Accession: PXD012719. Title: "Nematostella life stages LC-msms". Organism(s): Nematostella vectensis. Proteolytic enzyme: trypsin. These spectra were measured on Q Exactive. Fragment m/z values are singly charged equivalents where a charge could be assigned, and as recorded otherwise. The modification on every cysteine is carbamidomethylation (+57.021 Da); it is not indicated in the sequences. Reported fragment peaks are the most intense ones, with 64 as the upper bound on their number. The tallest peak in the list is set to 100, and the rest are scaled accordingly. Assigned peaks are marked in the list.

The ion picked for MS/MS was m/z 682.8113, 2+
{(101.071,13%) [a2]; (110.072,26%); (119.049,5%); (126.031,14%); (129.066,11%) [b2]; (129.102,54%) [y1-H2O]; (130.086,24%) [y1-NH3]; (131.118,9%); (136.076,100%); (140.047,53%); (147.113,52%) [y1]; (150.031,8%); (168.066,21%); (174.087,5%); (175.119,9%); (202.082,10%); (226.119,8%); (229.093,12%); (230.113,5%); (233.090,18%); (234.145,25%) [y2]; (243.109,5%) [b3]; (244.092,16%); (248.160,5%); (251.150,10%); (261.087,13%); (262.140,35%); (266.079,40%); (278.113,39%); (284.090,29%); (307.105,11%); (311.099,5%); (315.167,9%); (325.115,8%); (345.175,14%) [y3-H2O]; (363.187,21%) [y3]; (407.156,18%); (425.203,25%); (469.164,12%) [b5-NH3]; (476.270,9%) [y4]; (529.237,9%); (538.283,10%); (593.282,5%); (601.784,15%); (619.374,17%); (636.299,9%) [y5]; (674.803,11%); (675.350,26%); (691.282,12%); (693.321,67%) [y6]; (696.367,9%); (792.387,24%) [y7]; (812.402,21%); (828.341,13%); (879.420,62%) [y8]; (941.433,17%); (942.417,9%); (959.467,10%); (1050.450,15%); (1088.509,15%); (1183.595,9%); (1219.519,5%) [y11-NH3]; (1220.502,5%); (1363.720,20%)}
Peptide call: GANNESVGCLESK [0.99]
Error: +3.1 ppm
Share of listed intensity explained: 33%
Bonds covered: 10 of 12
From protein: serine--tRNA ligase (NEMVEDRAFT_v1g239510, A7RN37)
Protein positions: 489-501
Organism: Nematostella vectensis
Observed mass: 1363.608 Da